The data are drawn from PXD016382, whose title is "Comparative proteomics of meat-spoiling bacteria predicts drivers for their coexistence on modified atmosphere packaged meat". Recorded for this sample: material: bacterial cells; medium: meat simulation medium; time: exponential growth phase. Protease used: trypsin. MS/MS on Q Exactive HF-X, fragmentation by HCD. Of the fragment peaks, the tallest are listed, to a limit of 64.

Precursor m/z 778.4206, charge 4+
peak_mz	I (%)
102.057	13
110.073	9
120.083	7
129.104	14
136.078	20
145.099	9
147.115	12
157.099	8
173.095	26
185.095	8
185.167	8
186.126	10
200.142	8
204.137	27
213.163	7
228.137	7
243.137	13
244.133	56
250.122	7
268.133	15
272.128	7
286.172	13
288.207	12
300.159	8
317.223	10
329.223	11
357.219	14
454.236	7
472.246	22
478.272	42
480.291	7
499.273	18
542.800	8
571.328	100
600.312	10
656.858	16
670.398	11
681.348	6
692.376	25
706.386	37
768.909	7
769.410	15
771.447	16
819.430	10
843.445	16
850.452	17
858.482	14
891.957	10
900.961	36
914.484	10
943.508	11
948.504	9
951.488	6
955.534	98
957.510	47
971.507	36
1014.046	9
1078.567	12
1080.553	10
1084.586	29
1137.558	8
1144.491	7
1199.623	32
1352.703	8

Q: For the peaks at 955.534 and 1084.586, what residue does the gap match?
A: A difference of 129.052 is observed; it matches glutamate (E), residue mass 129.043.

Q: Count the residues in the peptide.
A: Number of residues: 29.

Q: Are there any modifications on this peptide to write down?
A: No modifications to list.

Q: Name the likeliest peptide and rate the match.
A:
#1 FTIHPGIQADGGKVDTYIIEPSTVPGEIR 99%

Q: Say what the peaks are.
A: 102.057 -> imm(E), 110.073 -> imm(H), 120.083 -> imm(F), 136.078 -> imm(Y), 185.095 -> PS internal, 186.126 -> GK internal, 243.137 -> IE internal, 288.207 -> y2, 300.159 -> GEI internal, 478.272 -> y9++, 499.273 -> b4, 571.328 -> y5, 670.398 -> y6, 768.909 -> b15++, 771.447 -> y7, 819.430 -> b16++, 858.482 -> y8, 891.957 -> b17-H2O++, 900.961 -> b17++, 948.504 -> b9-NH3, 955.534 -> y9, 957.510 -> b18++, 1014.046 -> b19++, 1078.567 -> b20++, 1080.553 -> b10, 1084.586 -> y10
Probably mixed in: GVDFGEGNVFQQMK, 2+, precursor 778.38. Ions: 147.115 -> y1, 157.099 -> b2, 272.128 -> b3, 681.348 -> y5, 951.488 -> y8, 1137.558 -> y10